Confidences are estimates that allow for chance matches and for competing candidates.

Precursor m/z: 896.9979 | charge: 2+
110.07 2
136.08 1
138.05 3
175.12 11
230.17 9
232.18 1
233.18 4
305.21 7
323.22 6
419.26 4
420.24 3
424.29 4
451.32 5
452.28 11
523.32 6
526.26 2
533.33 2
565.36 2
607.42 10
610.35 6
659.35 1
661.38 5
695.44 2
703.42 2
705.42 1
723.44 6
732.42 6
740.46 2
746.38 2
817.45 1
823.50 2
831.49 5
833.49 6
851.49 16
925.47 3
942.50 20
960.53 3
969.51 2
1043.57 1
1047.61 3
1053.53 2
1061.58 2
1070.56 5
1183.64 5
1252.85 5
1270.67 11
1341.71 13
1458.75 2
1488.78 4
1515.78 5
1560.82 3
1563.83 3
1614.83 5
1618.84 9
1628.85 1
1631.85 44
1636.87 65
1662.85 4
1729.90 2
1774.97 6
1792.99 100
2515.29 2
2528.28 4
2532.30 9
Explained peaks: 175.12 = y1; 659.35 = y5; 746.38 = y6; 942.50 = y8; 1070.56 = y9; 1183.64 = y10; 1270.67 = y11; 1341.71 = y12; 452.28 = b1; 523.32 = b2; 610.35 = b3; 723.44 = b4; 851.49 = b5; 1047.61 = b7; 925.47 = y8-NH3; 1053.53 = y9-NH3; 705.42 = b4-H2O; 833.49 = b5-H2O; 424.29 = a1; 695.44 = a4; 823.50 = a5; 1792.99 = parent; 526.26 = internal PVSNQ; 305.21 = tag ion
Likeliest peptide: [+304.2071]-FASLQPVSNQIER
Confidence in the match: 99%
Also possible: none in contention
PTMs: a TMTpro tag on the N-terminus | Precursor mass error: +0.5 ppm | Explained intensity: 49% | Species: Python bivittatus | Neutral mass: 1791.981 Da

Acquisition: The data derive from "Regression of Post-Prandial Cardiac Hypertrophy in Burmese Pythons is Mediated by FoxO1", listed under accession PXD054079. Origin (species): Python bivittatus. Sample details: material: heart ventricle tissue; mixed: pooled feeding timepoints (TMT multiplex). Digested with trypsin. What were the spectra measured on? Q Exactive HF-X. Fragments with a clear isotope pattern were recalculated as singly charged ions.